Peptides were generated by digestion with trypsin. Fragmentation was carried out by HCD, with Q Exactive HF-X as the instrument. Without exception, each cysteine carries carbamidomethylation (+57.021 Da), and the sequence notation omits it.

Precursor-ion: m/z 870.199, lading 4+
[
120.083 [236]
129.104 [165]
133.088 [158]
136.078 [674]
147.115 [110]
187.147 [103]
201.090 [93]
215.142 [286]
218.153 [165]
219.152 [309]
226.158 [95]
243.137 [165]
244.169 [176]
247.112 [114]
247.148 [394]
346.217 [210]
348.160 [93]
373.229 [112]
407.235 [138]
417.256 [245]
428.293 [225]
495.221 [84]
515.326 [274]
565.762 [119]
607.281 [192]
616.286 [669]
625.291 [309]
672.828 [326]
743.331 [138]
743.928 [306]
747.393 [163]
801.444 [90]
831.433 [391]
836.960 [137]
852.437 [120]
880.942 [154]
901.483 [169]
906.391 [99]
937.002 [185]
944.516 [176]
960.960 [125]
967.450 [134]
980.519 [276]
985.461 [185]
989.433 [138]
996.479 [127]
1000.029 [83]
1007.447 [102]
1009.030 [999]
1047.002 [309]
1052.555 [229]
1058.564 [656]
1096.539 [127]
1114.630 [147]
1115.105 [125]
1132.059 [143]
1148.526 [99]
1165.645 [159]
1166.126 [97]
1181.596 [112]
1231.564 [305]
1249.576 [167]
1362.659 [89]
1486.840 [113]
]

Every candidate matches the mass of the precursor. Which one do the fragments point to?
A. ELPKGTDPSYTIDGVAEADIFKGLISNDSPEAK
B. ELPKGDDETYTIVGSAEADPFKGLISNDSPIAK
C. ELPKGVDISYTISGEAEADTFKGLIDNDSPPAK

Answer: B (ELPKGDDETYTIVGSAEADPFKGLISNDSPIAK). The counts of b and y ions that match are 3 for A, 23 for B and 3 for C.

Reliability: 99%
Assignments: F immonium (120.083), y1-H2O (129.104), Y immonium (136.078), y1 (147.115), internal AE (201.090), a2 (215.142), y2 (218.153), internal PK (226.158), b2 (243.137), internal PFK (373.229), y4 (428.293), y5 (515.326), b10-H2O²⁺ (565.762), b11-H2O²⁺ (616.286), b11²⁺ (625.291), b12-H2O²⁺ (672.828), y14²⁺ (743.928), y15²⁺ (801.444), y8 (831.433), y16²⁺ (836.960), y17²⁺ (901.483), y18²⁺ (937.002), y9 (944.516), b9-H2O (967.450), y19²⁺ (980.519), b9 (985.461), b19²⁺ (996.479), y20-H2O²⁺ (1000.029), y20²⁺ (1009.030), y21²⁺ (1058.564), y11 (1114.630), y22²⁺ (1115.105), b10 (1148.526), b11-H2O (1231.564), b11 (1249.576), b12 (1362.659), y14 (1486.840)